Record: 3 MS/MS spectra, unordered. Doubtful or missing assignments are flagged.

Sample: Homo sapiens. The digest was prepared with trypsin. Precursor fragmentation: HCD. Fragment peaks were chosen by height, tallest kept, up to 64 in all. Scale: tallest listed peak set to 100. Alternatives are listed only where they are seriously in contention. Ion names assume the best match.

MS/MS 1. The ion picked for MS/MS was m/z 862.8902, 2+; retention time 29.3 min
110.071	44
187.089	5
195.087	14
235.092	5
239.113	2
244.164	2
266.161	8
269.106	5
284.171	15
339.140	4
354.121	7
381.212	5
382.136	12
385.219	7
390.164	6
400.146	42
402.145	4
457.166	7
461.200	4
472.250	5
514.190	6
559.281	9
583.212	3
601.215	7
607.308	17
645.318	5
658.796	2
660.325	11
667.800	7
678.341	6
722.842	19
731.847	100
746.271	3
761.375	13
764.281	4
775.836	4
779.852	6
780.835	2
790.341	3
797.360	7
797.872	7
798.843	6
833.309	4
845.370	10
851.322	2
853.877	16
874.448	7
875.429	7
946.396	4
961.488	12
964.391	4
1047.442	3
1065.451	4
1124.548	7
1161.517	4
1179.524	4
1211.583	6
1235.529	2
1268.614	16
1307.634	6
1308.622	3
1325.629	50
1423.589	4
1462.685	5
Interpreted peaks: 284.171 -> y2+; 385.219 -> y3+; 472.250 -> y4+; 559.281 -> y5+; 660.325 -> y6+; 761.375 -> y7+; 874.448 -> y8+; 961.488 -> y9+; 1124.548 -> y10+; 1211.583 -> y11+; 1268.614 -> y12+; 1325.629 -> y13+; 1462.685 -> y14+; 731.847 -> y14++; 797.360 -> y15++; 400.146 -> b3+; 457.166 -> b4+; 514.190 -> b5+; 601.215 -> b6+; 764.281 -> b7+; 851.322 -> b8+; 964.391 -> b9+; 1065.451 -> b10+; 266.161 -> y2-H2O+; 1307.634 -> y13-H2O+; 722.842 -> y14-H2O++; 382.136 -> b3-H2O+; 583.212 -> b6-H2O+; 746.271 -> b7-H2O+; 833.309 -> b8-H2O+; 946.396 -> b9-H2O+; 1047.442 -> b10-H2O+; 1235.529 -> b12-H2O+; 1423.589 -> b14-H2O+; 780.835 -> b15-H2O++; 235.092 -> a2+; 853.877 -> prec-H2O++; 195.087 -> internal HG; 239.113 -> internal TH; 269.106 -> internal MH; 339.140 -> internal HGGS; 110.071 -> imm H
Likeliest peptide: MMHGGSYSLTTSSTHK - near certain

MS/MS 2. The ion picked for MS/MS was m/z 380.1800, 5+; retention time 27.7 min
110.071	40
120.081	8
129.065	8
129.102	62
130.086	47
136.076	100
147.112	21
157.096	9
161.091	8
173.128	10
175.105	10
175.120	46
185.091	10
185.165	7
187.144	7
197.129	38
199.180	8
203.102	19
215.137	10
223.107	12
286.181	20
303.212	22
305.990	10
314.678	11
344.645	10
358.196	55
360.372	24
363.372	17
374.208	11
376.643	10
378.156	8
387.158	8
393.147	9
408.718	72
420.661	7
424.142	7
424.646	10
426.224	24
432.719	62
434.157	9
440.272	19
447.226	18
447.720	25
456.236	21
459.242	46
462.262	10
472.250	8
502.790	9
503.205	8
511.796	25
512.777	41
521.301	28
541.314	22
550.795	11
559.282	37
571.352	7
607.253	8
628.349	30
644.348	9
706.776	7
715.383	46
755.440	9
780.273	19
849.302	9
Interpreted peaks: 175.120 -> y1+; 303.212 -> y2+; 440.272 -> y3+; 541.314 -> y4+; 628.349 -> y5+; 314.678 -> y5++; 715.383 -> y6+; 358.196 -> y6++; 408.718 -> y7++; 459.242 -> y8++; 780.273 -> b7+; 434.157 -> b8++; 286.181 -> y2-NH3+; 550.795 -> y10-NH3++; 849.302 -> b8-H2O+; 175.105 -> internal TT-CO; 185.091 -> internal TT-H2O; 187.144 -> internal LT-CO; 197.129 -> internal LT-H2O; 203.102 -> internal TT; 215.137 -> internal LT; 110.071 -> imm H; 136.076 -> imm Y
Likeliest peptide: MM(ox)HGGSYSLTTSSTHKR - toss-up or M(ox)MHGGSYSLTTSSTHKR - toss-up
Same sequence; the site is what is uncertain.

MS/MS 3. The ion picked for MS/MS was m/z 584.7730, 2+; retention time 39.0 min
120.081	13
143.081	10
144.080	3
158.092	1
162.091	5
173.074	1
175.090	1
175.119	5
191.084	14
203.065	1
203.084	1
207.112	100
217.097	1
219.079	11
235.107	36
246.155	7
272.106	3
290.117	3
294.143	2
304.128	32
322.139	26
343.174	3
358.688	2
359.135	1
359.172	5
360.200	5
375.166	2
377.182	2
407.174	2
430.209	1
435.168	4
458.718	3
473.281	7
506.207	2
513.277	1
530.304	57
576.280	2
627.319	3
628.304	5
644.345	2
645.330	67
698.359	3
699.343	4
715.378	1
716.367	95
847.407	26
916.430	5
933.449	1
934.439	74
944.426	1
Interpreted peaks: 175.119 -> y1+; 246.155 -> y2+; 360.200 -> y3+; 473.281 -> y4+; 530.304 -> y5+; 645.330 -> y6+; 716.367 -> y7+; 358.688 -> y7++; 847.407 -> y8+; 934.439 -> y9+; 235.107 -> b2+; 322.139 -> b3+; 158.092 -> y1-NH3+; 343.174 -> y3-NH3+; 513.277 -> y5-NH3+; 628.304 -> y6-NH3+; 699.343 -> y7-NH3+; 916.430 -> y9-H2O+; 458.718 -> y9-H2O++; 217.097 -> b2-H2O+; 304.128 -> b3-H2O+; 435.168 -> b4-H2O+; 506.207 -> b5-H2O+; 207.112 -> a2+; 294.143 -> a3+; 175.090 -> internal MA-CO; 191.084 -> internal SM-CO; 203.084 -> internal MA; 219.079 -> internal SM; 272.106 -> internal SMA-H2O; 290.117 -> internal SMA; 120.081 -> imm F
Likeliest peptide: SFSMAN(deam)GLNAR - near certain